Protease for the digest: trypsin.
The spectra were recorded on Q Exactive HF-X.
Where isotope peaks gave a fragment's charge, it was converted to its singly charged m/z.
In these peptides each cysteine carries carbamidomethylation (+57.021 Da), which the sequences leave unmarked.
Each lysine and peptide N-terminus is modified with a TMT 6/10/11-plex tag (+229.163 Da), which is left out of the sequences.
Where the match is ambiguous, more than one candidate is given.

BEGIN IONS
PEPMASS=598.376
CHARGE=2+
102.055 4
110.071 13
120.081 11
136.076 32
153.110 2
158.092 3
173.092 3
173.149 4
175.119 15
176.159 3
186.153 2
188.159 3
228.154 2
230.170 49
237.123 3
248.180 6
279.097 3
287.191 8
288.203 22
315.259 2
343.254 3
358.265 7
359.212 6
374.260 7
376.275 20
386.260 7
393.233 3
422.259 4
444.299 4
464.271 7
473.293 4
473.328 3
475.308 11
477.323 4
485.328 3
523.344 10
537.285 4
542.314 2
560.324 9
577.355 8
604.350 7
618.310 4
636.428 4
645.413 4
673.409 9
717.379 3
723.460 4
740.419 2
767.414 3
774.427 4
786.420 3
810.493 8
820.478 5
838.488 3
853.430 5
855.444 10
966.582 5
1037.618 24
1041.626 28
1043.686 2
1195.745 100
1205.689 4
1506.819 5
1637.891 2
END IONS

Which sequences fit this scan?
GVSSLFK (confident)

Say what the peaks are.
| m/z | ion |
|---|---|
| 1195.745 | precursor |
| 230.170 | cleaved tag |
| 376.275 | y1 |
| 120.081 | imm(F) |
| 523.344 | y2 |
| 673.409 | b5 |
| 560.324 | b4 |
| 287.191 | b1 |
| 810.493 | y5 |
| 386.260 | b2 |
| 358.265 | a2 |
| 820.478 | b6 |
| 636.428 | y3 |
| 645.413 | a5 |
| 473.293 | b3 |
| 723.460 | y4 |
| 542.314 | b4-H2O |